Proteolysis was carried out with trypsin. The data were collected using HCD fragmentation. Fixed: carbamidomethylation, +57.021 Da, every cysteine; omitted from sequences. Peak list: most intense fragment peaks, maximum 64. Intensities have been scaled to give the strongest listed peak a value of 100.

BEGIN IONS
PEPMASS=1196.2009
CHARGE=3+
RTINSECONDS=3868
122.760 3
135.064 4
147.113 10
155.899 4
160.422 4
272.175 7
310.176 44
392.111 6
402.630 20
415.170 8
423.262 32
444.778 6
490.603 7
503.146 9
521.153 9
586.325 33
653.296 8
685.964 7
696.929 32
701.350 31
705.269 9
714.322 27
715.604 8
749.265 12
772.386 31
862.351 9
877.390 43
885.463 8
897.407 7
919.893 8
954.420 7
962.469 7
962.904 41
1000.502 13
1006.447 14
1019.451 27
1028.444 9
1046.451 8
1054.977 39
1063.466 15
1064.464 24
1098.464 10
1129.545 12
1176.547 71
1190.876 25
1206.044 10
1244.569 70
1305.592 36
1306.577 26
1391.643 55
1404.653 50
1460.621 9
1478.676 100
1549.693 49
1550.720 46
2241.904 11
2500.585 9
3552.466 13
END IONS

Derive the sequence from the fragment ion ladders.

The neutral mass calculated from the precursor m/z 1196.2009 and charge 3+ is 3585.581 Da.

y series, read from the C-terminus, starting from water plus a proton (19.018):
y1 147.113: +128.095 = K
y2 310.176: +163.063 = Y
y3 423.262: +113.086 = L/I
y4 586.325: +163.063 = Y
y5 701.350: +115.025 = D
y6 772.386: +71.036 = A
y7 885.463: +113.077 = L/I
y8 1000.502: +115.039 = D
y9 1129.545: +129.043 = E
y10 1244.569: +115.024 = D
y11 1391.643: +147.074 = F
y12 1478.676: +87.033 = S
y13 1549.693: +71.017 = A
From: last y ion; to: whole peptide (MH+); difference: 2036.90 = residues left unassigned

Starting from a proton (1.007), the b series reads from the N-terminus:
b(n) 415.170: +414.163 = residues left unassigned
b(n) 714.322: +299.152 = a gap that could be L/I + W
b(n) 877.390: +163.068 = Y
b(n) 1063.466: +186.076 = W
b(n) 1176.547: +113.081 = L/I
b(n) 1305.592: +129.045 = E
b(n) 1404.653: +99.061 = V

b 1404.653 plus y 1549.693 differs from the neutral mass plus two protons by 633.25 = residues left unassigned

So far the sequence reads [414.163][299.152]YWLEV[633.25]ASFDEDLADYLYK, with masses in place of the unread parts. Any L could be I.

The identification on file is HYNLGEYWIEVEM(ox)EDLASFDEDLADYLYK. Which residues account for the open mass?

Gap 414.163 -> HYN (414.165)
Gap 299.152 -> LGE (299.148)
Gap 633.25 -> EM(ox)EDL (633.232)
Total: 3585.581 Da calculated, 3585.581 Da from the precursor.

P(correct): 0.99
Fragment annotation: y1 147.113, y2 310.176, y3 423.262, y4 586.325, y5 701.350, y6 772.386, y7 885.463, y8 1000.502, y9 1129.545, y10 1244.569, y11 1391.643, y12 1478.676, y13 1549.693, y20(2+) 1206.044, b3 415.170, b6 714.322, b7 877.390, b8 1063.466, b9 1176.547, b10 1305.592, b10(2+) 653.296, b11 1404.653, b15(2+) 962.904, b16(2+) 1019.451, b17(2+) 1054.977, b8-NH3 1046.451, int M(ox)ED 392.111, int EM(ox)ED 521.153